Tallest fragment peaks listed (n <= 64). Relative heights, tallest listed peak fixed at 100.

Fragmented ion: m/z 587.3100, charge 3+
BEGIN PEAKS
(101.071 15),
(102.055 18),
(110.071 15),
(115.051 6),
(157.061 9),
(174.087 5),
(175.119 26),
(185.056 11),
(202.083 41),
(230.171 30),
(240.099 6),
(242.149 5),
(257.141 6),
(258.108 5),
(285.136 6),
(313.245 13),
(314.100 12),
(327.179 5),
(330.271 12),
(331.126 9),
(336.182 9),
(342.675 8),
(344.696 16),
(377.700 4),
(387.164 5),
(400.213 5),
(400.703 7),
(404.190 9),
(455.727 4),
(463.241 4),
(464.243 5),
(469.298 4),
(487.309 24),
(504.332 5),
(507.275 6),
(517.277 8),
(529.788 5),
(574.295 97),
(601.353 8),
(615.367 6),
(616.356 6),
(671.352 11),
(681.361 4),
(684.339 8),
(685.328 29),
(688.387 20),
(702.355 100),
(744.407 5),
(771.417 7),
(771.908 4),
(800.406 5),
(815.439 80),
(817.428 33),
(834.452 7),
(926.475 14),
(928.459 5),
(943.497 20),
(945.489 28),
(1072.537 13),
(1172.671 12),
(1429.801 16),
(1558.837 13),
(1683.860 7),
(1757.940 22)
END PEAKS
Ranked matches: {"SNEK(+229.16)EQLQGLNDR": "99%"}
Calculated monoisotopic mass: 1758.9063 Da | Precursor error: +1.0 ppm | Matched intensity: 84% | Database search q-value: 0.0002 | Species: Mus musculus | Precursor neutral mass: 1758.908 Da | Order not shown by the fragments: S1-N2, N11-D12
Ion assignments:
101.071	immonium Q
102.055	immonium E
174.087	a2
175.119	y1
185.056	b2-NH3
202.083	b2
230.171	whole tag
240.099	int(EQ-H2O)
242.149	int(QL)
258.108	int(EQ)
314.100	b3-NH3
331.126	b3
336.182	b4-NH3 2+
342.675	y6-H2O 2+
344.696	b4 2+
387.164	y3-NH3
400.213	b5-H2O 2+
400.703	b5-NH3 2+
404.190	y3
464.243	b6-H2O 2+
469.298	int(EK(+229.16)-H2O)
487.309	int(EK(+229.16))
517.277	y4
529.788	b7 2+
574.295	y5
601.353	int(NEK(+229.16))
615.367	int(K(+229.16)EQ)
616.356	int(EK(+229.16)E)
671.352	b4-NH3
684.339	y6-H2O
685.328	y6-NH3
688.387	b4
702.355	y6
744.407	int(EK(+229.16)EQ)
771.417	y11-NH3 2+
800.406	b5-NH3
815.439	y7
817.428	b5
926.475	y8-NH3
928.459	b6-NH3
943.497	y8
945.489	b6
1072.537	y9
1429.801	y10
1558.837	y11

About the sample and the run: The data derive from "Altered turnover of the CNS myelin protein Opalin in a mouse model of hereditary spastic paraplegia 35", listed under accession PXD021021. Species sampled: Mus musculus. Sample details: material: brain myelin; mixed conditions: wild type and FA2H knockout at 6, 13 and 17 months. The digest was prepared with trypsin. The measurements were made on LTQ Orbitrap Velos. Multiply charged fragments may be listed at their singly charged m/z, since the data were charge-deconvoluted.